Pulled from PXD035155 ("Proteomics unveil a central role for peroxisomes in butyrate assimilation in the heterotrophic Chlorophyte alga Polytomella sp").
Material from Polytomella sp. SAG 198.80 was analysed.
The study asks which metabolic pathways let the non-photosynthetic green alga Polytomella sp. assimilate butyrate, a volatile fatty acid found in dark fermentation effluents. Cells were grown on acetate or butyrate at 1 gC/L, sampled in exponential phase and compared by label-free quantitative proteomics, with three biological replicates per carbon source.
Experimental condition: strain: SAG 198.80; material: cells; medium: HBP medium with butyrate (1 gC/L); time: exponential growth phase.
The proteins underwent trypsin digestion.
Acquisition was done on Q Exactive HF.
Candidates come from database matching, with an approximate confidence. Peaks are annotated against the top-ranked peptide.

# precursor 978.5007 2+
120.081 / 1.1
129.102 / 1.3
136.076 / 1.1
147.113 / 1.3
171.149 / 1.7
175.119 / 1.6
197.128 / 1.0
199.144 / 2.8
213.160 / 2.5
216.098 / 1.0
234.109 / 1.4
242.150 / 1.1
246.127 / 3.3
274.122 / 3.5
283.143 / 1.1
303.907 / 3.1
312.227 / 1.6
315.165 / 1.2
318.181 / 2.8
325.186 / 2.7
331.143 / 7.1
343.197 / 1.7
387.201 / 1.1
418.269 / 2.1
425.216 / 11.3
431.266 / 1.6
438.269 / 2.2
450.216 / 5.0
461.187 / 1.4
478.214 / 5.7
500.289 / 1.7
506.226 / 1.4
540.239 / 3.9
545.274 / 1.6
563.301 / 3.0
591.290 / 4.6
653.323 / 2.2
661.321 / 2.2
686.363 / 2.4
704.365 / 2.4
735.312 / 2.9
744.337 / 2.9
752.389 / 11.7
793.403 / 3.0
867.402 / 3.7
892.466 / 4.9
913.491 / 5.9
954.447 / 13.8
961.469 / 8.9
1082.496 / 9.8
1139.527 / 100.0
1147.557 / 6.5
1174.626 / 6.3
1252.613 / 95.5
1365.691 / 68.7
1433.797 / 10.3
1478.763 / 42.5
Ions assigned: 175.119: y1 +R | 425.216: y3 +SY | 540.239: y4 +D | 653.323: y5 +I | 752.389: y6 +V | 954.447: y8 +SD | 1082.496: y9 +Q | 1139.527: y10 +G | 1252.613: y11 +L | 1365.691: y12 +I | 1478.763: y13 +L | 274.122: b2 +C[+57.0215]L | 331.143: b3 +G | 478.214: b4 +F | 591.290: b5 +L | 686.363: b6-H2O | 246.127: a2 | 450.216: a4 | 563.301: a5 | 213.160: int. VI | 216.098: int. QS | 318.181: int. LGF | 431.266: int. LGFL | 120.081: imm(F) | 136.076: imm(Y)
Candidates, best first:
1) C[+57.0215]LGFLILGQSDVIDSYR (prob. 0.99)
Mods: carbamidomethylation on C1
Molecular formula: C87H138N22O27S
Explained intensity: 81%
Bonds covered: 13 of 16
From protein: Nitroreductase domain-containing protein (PPAR00522_LOCUS6584, A0A7S0UZA5)
Location: 258-274
Precursor neutral mass: 1954.987 Da